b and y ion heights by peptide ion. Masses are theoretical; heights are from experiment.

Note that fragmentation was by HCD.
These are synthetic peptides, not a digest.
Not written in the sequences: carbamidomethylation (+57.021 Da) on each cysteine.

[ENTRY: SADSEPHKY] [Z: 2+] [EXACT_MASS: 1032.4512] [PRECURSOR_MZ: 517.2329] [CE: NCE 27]
159.076: 58 [b2]
182.081: 9 [y1]
274.103: 29 [b3]
310.176: 27 [y2]
337.169: 1 [y5^2]
361.135: 6 [b4]
380.685: 6 [y6^2]
426.696: 6 [b8^2]
438.198: 42 [y7^2]
447.235: 8 [y3]
473.717: 26 [y8^2]
490.178: 8 [b5]
544.288: 60 [y4]
673.330: 8 [y5]
724.290: 13 [b7]
760.362: 36 [y6]
852.385: 8 [b8]
875.389: 100 [y7]
946.427: 6 [y8]
$$$$

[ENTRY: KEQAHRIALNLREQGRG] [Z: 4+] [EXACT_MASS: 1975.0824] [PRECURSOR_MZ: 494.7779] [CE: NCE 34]
232.140: 1 [y2]
258.145: 3 [b2]
289.162: 1 [y3]
375.704: 1 [b6^2]
386.203: 1 [b3]
408.228: 1 [y7^2]
417.220: 2 [y4]
457.241: 2 [b4]
461.604: 2 [y12^3]
465.249: 1 [y8^2]
467.764: 1 [b8^2]
507.290: 6 [y13^3]
521.791: 2 [y9^2]
530.969: 12 [y14^3]
546.263: 3 [y5]
557.310: 3 [y10^2]
563.317: 1 [b14^3]
573.656: 50 [y15^3]
581.328: 3 [b10^2]
582.324: 1 [b15^3]
594.299: 1 [b5]
613.852: 6 [y11^2]
616.670: 100 [y16^3]
$$$$

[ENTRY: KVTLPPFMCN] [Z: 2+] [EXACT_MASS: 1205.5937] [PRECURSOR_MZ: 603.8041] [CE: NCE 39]
133.061: 64 [y1]
228.171: 12 [b2]
270.181: 9 [b5^2]
293.091: 97 [y2]
318.708: 5 [b6^2]
329.218: 15 [b3]
424.132: 21 [y3]
442.302: 61 [b4]
539.355: 19 [b5]
668.253: 31 [y5]
765.306: 100 [y6]
783.476: 32 [b7]
914.517: 9 [b8]
$$$$

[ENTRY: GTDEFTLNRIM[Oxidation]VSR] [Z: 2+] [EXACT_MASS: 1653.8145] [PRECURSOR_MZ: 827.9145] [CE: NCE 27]
159.076: 2 [b2]
175.119: 21 [y1]
262.151: 6 [y2]
274.103: 2 [b3]
361.219: 5 [y3]
403.146: 6 [b4]
508.255: 4 [y4]
550.214: 3 [b5]
553.311: 4 [y9^2]
621.339: 6 [y5]
626.845: 33 [y10^2]
651.262: 3 [b6]
691.366: 100 [y11^2]
748.880: 7 [y12^2]
1034.490: 3 [b9]
1147.574: 6 [b10]
1480.710: 5 [b13]
$$$$

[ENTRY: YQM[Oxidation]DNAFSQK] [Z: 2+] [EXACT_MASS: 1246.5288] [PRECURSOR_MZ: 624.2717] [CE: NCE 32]
147.113: 29 [y1]
275.171: 13 [y2]
292.129: 70 [b2]
362.203: 77 [y3]
439.165: 8 [b3]
478.711: 1 [y8^2]
509.272: 47 [y4]
542.740: 11 [y9^2]
554.192: 4 [b4]
580.309: 29 [y5]
668.234: 2 [b5]
694.352: 33 [y6]
739.272: 7 [b6]
809.379: 58 [y7]
886.340: 1 [b7]
956.414: 100 [y8]
1084.473: 3 [y9]
$$$$

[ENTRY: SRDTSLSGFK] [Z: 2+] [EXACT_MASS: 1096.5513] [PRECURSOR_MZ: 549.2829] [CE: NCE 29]
147.113: 66 [y1]
244.140: 6 [b2]
294.181: 27 [y2]
351.203: 24 [y3]
359.167: 11 [b3]
374.185: 4 [b7^2]
402.696: 5 [b8^2]
438.235: 29 [y4]
460.215: 4 [b4]
547.247: 9 [b5]
551.319: 2 [y5]
638.351: 6 [y6]
660.331: 25 [b6]
739.398: 11 [y7]
747.363: 25 [b7]
804.385: 100 [b8]
854.425: 22 [y8]
951.453: 70 [b9]
$$$$

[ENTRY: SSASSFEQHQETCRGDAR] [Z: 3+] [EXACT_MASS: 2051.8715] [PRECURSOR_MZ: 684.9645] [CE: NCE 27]
175.071: 8 [b2]
175.119: 5 [y1]
246.156: 42 [y2]
546.746: 6 [y9^2]
615.276: 11 [y10^2]
679.305: 77 [y11^2]
743.826: 12 [y12^2]
817.360: 24 [y13^2]
860.876: 44 [y14^2]
904.369: 100 [b16^2]
904.392: 100 [y15^2]
939.911: 21 [y16^2]
$$$$